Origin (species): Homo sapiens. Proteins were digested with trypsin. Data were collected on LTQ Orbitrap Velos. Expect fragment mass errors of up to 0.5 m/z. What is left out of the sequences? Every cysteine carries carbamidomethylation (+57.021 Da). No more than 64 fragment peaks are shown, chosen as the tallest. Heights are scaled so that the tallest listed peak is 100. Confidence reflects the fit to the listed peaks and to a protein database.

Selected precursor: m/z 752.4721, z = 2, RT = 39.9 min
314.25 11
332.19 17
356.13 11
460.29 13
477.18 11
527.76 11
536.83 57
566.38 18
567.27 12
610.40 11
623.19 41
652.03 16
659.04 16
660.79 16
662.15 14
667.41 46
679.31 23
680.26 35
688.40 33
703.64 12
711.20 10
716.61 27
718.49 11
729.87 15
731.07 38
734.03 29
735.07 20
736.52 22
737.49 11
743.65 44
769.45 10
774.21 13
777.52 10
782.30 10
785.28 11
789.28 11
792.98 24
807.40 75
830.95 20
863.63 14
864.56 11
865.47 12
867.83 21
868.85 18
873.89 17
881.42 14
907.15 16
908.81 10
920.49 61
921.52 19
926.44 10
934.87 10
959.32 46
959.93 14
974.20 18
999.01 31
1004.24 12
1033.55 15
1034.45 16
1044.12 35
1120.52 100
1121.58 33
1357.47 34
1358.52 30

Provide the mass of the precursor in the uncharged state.
1502.930 Da, where the mass equals 2 times (m/z − 1.00728).

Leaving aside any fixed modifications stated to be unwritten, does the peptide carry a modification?
No reportable modification.

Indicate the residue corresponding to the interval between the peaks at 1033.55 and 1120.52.
The gap equals 86.97 and corresponds to serine (S), which has a residue mass of 87.03.

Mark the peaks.
332.19 y3; 356.13 a4; 460.29 y4; 610.40 y11++; 623.19 y5; 667.41 y12++; 679.31 b7-H2O or b13++; 680.26 b7-NH3; 736.52 y6; 737.49 y6 M+1; 743.65 prec-H2O++; 807.40 y7; 881.42 b9; 920.49 y8; 921.52 y8 M+1; 1033.55 y9; 1120.52 y10; 1121.58 y10 M+1; 1357.47 b13; 1358.52 b13 M+1

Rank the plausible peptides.
1. VANVSLLALYKGKK: 99%

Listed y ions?
y3, y4, y5, y6, y7, y8, y9, y10, y11 and y12.

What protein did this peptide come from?
Small ribosomal subunit protein uS12 (RPS23, P62266), residues 125 to 138.

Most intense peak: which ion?
The ion observed at m/z 1120.52 is y10. It represents the last 10 residues (SLLALYKGKK), charge 1+.

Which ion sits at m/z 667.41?
The annotation at m/z 667.41 is y12++, which stands for the last 12 residues (NVSLLALYKGKK), charge 2+.